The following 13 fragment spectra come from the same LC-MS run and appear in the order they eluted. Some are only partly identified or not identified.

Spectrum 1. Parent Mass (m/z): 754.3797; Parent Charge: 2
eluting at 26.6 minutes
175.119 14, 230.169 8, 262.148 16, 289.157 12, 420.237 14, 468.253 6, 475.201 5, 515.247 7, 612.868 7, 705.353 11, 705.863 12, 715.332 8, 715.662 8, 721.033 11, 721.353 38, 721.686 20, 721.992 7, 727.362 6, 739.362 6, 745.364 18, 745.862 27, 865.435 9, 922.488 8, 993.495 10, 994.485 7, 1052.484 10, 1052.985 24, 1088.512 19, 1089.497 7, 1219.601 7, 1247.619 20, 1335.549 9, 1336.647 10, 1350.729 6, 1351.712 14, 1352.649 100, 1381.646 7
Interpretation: [+304.2071]-DSSGTAVAPENR (very likely)
Mass error: -10.0 ppm | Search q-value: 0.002 | Protein's organism: Homo sapiens
Assignments:
175.119	y1
289.157	y2
420.237	b1
515.247	y4
739.362	y7-NH3
745.364	parent-H2O²⁺
745.862	parent-NH3²⁺
922.488	b7
993.495	b8
1088.512	y11
1219.601	b10

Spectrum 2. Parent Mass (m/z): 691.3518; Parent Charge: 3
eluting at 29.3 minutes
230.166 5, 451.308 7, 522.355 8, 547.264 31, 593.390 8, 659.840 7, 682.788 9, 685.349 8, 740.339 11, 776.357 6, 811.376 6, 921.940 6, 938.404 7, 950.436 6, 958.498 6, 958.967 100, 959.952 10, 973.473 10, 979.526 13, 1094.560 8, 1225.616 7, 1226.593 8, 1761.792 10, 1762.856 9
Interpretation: [+304.2071]-QMREEDQEEAAK[+304.2071] (very likely)
Mass error: -8.0 ppm | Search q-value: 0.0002
Assignments:
522.355	y2
547.264	b6²⁺
593.390	y3
685.349	parent-H2O³⁺
740.339	b9²⁺
811.376	b11²⁺
979.526	y6
1094.560	y7

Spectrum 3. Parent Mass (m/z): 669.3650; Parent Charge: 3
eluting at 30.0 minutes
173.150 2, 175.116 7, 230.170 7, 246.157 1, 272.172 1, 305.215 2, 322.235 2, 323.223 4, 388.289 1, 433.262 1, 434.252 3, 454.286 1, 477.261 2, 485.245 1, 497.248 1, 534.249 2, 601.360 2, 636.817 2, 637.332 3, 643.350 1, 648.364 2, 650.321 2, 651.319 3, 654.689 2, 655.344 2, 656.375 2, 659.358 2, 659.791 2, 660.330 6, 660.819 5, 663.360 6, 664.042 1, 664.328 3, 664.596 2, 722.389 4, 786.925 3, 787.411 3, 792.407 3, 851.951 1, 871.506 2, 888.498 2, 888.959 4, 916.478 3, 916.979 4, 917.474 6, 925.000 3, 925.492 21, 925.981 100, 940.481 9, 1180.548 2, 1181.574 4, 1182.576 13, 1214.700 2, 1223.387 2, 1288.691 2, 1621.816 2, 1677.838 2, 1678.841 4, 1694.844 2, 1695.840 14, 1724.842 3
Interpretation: [+304.2071]-EESAASGGAAYTK[+304.2071]R (very likely)
Mass error: +0.3 ppm | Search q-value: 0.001 | Protein's organism: Homo sapiens
Assignments:
175.116	y1
434.252	b1
643.350	y10²⁺
650.321	b3
663.360	parent-H2O³⁺
722.389	y12²⁺
786.925	y13²⁺
792.407	b5
871.506	y4
916.478	b13²⁺
916.979	b13²⁺+i
917.474	b13²⁺+2i
1214.700	y9

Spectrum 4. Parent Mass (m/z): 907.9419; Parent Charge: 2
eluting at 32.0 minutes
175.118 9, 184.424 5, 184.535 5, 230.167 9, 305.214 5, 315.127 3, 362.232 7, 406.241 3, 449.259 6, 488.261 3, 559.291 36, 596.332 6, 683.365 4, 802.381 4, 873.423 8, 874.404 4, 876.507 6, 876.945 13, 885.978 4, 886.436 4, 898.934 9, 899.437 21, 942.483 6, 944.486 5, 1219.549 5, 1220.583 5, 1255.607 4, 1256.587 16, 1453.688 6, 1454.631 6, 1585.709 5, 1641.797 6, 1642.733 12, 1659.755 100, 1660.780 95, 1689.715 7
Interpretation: [+304.2071]-GSFSSTAAQDAQGQR (near certain)
Mass error: -10.3 ppm | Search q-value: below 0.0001 | Protein's organism: Homo sapiens
Assignments:
175.118	y1
305.214	tag ion
315.127	AQD internal
362.232	b1
449.259	b2
488.261	y4
559.291	y5
596.332	b3
683.365	b4
802.381	y7
873.423	y8
898.934	parent-H2O²⁺
899.437	parent-NH3²⁺
942.483	b7
1219.549	y12
1256.587	b10
1453.688	y14

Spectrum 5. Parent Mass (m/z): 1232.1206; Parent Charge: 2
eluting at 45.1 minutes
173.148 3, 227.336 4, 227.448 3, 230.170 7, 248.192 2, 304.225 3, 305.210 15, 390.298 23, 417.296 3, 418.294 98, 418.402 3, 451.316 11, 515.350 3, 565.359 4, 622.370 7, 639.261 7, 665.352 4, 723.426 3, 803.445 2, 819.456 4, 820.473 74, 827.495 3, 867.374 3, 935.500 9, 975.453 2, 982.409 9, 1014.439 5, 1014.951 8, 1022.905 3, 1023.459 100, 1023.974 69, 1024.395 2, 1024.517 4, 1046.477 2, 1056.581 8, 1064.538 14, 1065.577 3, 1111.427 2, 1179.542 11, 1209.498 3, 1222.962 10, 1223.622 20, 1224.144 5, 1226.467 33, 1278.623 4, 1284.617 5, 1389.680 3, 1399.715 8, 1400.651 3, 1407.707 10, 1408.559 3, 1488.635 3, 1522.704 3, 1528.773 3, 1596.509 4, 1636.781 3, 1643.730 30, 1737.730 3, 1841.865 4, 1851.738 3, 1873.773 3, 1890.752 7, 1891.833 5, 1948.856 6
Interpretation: [+304.2071]-LPPNTNDEVDEDPTGNK[+304.2071] (near certain)
Mass error: -6.3 ppm | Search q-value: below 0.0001
Assignments:
305.210	tag ion
390.298	a1
418.294	b1
451.316	y1
515.350	b2
565.359	y2
622.370	y3
723.426	y4
803.445	y5-NH3
820.473	y5
827.495	b5
935.500	y6
1014.951	y16-NH3²⁺
1023.459	y16²⁺
1056.581	b7
1064.538	y7
1223.622	parent-NH3²⁺
1278.623	y9
1389.680	y10-H2O
1399.715	b10
1407.707	y10
1522.704	y11
1528.773	b11
1636.781	y12
1643.730	b12
1841.865	b14
1948.856	y15

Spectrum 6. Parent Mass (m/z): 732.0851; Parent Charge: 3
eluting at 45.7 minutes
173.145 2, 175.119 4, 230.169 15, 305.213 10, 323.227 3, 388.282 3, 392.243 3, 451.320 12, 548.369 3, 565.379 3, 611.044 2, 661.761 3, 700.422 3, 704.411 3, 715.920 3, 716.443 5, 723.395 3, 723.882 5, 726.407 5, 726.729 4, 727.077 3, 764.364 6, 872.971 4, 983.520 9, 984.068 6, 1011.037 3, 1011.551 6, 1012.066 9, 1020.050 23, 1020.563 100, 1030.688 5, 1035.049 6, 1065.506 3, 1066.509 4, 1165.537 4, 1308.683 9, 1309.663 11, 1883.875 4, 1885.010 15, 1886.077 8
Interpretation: [+304.2071]-SQEDTEAVFK[+304.2071]K[+304.2071] (very likely)
Mass error: -5.8 ppm | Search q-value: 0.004 | Protein's organism: Homo sapiens
Assignments:
305.213	tag ion
392.243	b1
451.320	y1
565.379	y4²⁺
726.407	parent-NH3³⁺
764.364	b4
1030.688	y3
1065.506	b7
1066.509	b7+i

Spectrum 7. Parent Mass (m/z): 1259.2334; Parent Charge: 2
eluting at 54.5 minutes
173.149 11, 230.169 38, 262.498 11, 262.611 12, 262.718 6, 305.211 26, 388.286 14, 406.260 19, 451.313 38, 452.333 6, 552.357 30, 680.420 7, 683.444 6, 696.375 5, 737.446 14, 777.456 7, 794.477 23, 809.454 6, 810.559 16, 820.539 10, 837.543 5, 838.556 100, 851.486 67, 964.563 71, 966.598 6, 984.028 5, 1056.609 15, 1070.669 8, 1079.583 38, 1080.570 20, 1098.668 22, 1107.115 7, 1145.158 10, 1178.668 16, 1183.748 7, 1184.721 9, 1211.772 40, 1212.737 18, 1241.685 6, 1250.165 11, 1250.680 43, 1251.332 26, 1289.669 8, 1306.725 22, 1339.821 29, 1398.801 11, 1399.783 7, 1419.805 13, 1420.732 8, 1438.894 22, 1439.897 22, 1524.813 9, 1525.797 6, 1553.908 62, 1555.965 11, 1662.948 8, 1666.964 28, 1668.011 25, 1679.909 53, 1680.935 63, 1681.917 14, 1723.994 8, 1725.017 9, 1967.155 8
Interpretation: [+304.2071]-TK[+304.2071]PYIQVDIGGGQTK[+304.2071] (near certain)
Mass error: -10.4 ppm | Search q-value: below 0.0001 | Protein's organism: Homo sapiens
Assignments:
305.211	tag ion
406.260	b1
451.313	y1
552.357	y2
680.420	y3
737.446	y4
777.456	b8²⁺
794.477	y5
810.559	a2
820.539	b2-H2O
838.556	b2
851.486	y6
964.563	y7
1056.609	y14²⁺
1079.583	y8
1098.668	b4
1178.668	y9
1211.772	b5
1289.669	y10-NH3
1306.725	y10
1339.821	b6
1419.805	y11
1438.894	b7
1439.897	b7+i
1553.908	b8
1666.964	b9
1679.909	y13
1723.994	b10

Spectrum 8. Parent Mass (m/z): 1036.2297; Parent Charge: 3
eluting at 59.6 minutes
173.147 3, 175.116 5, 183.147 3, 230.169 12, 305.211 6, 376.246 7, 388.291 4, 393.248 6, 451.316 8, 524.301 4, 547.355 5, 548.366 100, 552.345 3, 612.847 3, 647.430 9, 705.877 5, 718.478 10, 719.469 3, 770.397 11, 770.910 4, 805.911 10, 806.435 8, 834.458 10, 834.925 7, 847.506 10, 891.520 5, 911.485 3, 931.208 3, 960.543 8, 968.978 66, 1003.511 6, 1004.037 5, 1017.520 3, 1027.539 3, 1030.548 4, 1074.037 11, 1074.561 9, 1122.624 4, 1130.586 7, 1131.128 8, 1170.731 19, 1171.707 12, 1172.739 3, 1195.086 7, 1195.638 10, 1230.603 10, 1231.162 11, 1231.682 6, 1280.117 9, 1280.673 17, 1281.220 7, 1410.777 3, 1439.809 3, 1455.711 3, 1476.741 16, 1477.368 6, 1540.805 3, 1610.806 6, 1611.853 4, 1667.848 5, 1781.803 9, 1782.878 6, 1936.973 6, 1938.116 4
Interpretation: [+304.2071]-ASEAK[+304.2071]EGEEAGPGDPLLEAVPK[+304.2071] (near certain)
Mass error: -11.0 ppm | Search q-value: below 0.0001 | Protein's organism: Homo sapiens
Assignments:
305.211	tag ion
376.246	b1
451.316	y1
524.301	PLLEA internal
548.366	y2
612.847	b6²⁺
647.430	y3
705.877	b8²⁺
718.478	y4
770.397	b9²⁺
805.911	b10²⁺
847.506	y5
911.485	b13²⁺
968.978	b14²⁺
1017.520	b15²⁺
1030.548	parent-NH3³⁺
1074.037	b16²⁺
1130.586	b17²⁺
1170.731	y8
1195.086	b18²⁺
1230.603	b19²⁺
1410.777	b8
1439.809	y11
1610.806	b10
1667.848	b11
1936.973	b14

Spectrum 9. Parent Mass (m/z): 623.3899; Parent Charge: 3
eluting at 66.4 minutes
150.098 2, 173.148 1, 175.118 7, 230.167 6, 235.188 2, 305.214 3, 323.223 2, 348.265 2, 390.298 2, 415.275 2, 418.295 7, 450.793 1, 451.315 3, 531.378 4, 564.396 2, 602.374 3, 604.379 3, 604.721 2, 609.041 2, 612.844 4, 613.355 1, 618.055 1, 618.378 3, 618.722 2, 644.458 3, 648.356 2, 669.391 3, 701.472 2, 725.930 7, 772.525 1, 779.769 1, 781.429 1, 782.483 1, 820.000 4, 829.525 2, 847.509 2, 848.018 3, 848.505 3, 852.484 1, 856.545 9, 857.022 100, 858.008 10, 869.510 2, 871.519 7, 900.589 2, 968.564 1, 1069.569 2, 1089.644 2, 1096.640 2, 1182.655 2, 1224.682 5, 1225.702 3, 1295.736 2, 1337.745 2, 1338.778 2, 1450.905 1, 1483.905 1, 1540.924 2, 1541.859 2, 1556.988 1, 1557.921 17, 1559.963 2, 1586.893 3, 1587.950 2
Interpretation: [+304.2071]-LLLQAIQGFEK[+304.2071] (toss-up)
Assignments:
305.214	tag ion
390.298	a1
418.295	b1
451.315	y1
531.378	b2
612.844	y8²⁺
644.458	b3
669.391	y9²⁺
725.930	y10²⁺
772.525	b4
1096.640	y7
1224.682	y8
1337.745	y9

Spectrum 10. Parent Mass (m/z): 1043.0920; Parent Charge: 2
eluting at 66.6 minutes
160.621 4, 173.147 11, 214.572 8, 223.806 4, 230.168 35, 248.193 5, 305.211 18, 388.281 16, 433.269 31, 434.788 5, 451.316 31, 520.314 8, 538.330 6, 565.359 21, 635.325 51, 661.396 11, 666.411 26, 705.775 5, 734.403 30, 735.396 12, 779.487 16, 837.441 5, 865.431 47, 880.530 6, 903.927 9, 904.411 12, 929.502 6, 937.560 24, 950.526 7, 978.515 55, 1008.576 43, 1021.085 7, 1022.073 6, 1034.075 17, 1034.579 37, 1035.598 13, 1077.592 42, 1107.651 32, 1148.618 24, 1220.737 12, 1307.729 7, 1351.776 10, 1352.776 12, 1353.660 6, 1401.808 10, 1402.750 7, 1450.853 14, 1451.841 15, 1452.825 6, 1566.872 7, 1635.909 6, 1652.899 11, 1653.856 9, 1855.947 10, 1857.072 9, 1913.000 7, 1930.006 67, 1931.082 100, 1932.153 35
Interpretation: [+304.2071]-QSDVMIVAGTLTNK[+304.2071] (near certain)
Mass error: -4.9 ppm | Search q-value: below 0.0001
Assignments:
305.211	tag ion
433.269	b1
451.316	y1
565.359	y2
635.325	b3
666.411	y3
734.403	b4
779.487	y4
837.441	a5
865.431	b5
880.530	y5
937.560	y6
950.526	a6
978.515	b6
1008.576	y7
1034.075	parent-H2O²⁺
1034.579	parent-NH3²⁺
1077.592	b7
1107.651	y8
1148.618	b8
1220.737	y9
1351.776	y10
1352.776	y10+i
1402.750	b11-NH3
1450.853	y11
1635.909	y13-NH3
1652.899	y13

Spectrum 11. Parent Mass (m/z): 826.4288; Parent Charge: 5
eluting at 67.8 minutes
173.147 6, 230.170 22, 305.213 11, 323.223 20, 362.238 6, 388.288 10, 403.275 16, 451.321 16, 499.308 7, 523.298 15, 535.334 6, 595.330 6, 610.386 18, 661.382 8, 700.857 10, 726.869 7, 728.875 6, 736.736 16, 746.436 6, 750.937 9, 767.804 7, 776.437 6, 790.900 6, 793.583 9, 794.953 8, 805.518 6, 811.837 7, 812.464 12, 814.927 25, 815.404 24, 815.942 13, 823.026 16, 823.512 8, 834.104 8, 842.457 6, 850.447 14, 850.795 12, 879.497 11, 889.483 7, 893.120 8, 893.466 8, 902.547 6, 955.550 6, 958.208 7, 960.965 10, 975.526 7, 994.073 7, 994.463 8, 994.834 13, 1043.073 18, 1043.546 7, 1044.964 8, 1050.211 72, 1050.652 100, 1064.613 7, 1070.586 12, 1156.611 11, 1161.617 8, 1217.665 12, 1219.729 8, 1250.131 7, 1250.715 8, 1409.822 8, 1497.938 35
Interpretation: [+304.2071]-RILNEDGSPNLDFK[+304.2071]PEDQPHFDIK[+304.2071]DEF (very likely)
Mass error: -8.4 ppm | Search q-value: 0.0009
Assignments:
305.213	tag ion
523.298	b6²⁺
595.330	b8²⁺
736.736	b14³⁺
814.927	b12²⁺
823.026	parent-NH3⁵⁺
834.104	y15³⁺
842.457	y4
850.447	b17³⁺
955.550	y5
960.965	y13²⁺
1070.586	y6
1217.665	b16²⁺

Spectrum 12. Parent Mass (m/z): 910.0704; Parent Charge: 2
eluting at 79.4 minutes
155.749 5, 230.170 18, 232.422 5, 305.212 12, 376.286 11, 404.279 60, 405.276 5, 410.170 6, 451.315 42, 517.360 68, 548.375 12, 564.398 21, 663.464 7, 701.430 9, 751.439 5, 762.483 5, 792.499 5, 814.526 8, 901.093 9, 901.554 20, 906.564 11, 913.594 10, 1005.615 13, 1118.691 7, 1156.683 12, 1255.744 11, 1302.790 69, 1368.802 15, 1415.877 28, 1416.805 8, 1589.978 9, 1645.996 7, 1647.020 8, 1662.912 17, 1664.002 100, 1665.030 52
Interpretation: [+304.2071]-VLPSIVNEVLK[+304.2071] (near certain)
Mass error: -11.7 ppm | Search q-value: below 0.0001
Assignments:
305.212	tag ion
376.286	a1
404.279	b1
451.315	y1
517.360	b2
564.398	y2
663.464	y3
792.499	y4
814.526	b5
901.554	parent-NH3²⁺
913.594	b6
1005.615	y6
1118.691	y7
1156.683	b8
1255.744	b9
1302.790	y9

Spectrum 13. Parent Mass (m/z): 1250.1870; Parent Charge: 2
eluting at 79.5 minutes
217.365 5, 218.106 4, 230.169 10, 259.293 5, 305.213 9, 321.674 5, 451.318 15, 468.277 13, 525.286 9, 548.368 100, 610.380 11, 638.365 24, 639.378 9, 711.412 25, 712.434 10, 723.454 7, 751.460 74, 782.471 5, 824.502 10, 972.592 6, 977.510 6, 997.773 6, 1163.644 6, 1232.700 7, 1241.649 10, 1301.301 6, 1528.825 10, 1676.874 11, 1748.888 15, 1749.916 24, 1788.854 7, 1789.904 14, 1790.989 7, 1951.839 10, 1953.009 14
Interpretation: [+304.2071]-YGLIPEEFFQFLYPK[+304.2071] (very likely)
Mass error: -6.1 ppm | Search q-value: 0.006 | Protein's organism: Homo sapiens
Assignments:
305.213	tag ion
451.318	y1
468.277	b1
525.286	b2
548.368	y2
610.380	a3
751.460	b4
824.502	y4
1241.649	parent-NH3²⁺
1528.825	b10
1748.888	y11

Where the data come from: Species in the dataset: Homo sapiens and Bos taurus. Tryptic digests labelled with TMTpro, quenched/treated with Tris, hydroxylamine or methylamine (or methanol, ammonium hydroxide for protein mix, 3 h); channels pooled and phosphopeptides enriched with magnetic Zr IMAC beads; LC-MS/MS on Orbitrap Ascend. Conditions of this sample: strain: Expi293; material: cell line tryptic peptides; treatment: Tris quench. The sample was digested using trypsin. Precursors were fragmented using HCD; instrument: Orbitrap Ascend.